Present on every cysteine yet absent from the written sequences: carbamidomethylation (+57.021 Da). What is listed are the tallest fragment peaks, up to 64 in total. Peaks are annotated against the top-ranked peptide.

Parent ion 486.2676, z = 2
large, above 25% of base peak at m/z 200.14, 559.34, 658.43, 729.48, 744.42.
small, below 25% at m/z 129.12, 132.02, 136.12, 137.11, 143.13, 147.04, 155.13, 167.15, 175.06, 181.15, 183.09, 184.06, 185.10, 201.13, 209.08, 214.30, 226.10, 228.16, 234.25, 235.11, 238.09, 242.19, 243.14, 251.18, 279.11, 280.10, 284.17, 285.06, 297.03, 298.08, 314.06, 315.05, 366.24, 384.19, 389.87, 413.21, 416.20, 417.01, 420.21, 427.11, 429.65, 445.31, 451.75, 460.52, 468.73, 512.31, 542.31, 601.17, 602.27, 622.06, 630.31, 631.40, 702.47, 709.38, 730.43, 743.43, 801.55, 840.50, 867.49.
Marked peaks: 167.15 [y1-18] | 185.10 [y1] | 226.10 [b2-17] | 243.14 [b2] | 314.06 [b3] | 413.21 [b4] | 445.31 [y3] | 542.31 [y4-17] | 559.34 [y4] | 658.43 [y5] | 729.48 [y6] | 730.43 [y6 iso1] | 840.50 [y7-17]
Proposed sequence: NQAVNFLR(+10.01)
ID confidence: 99%
Other possibilities: n/a
Modifications: a heavy SILAC label on R8
Molecular formula: C36[13C]6H68N10[15N]4O12
Mass error: -1.8 ppm
Matched intensity: 39%
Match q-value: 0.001
Measured neutral mass: 970.521 Da
Stretches of unproven order: N1-Q2, F6-L7

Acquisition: In terms of species, the sample is from Homo sapiens. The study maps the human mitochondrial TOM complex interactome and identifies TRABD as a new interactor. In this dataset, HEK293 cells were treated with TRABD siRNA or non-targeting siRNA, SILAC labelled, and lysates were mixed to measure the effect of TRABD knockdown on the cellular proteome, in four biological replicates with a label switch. Sample details: strain: HEK293 Flp-In T-REx; material: whole cell lysate; medium: SILAC DMEM high glucose with 10% dialyzed FBS; time: 72 h after siRNA transfection; silac mix: TRABD siRNA versus non-targeting siRNA. Proteolytic enzyme: trypsin. Mass spectrometer Orbitrap Ascend, fragmentation HCD. MS2 resolution: low (0.5 m/z tolerance).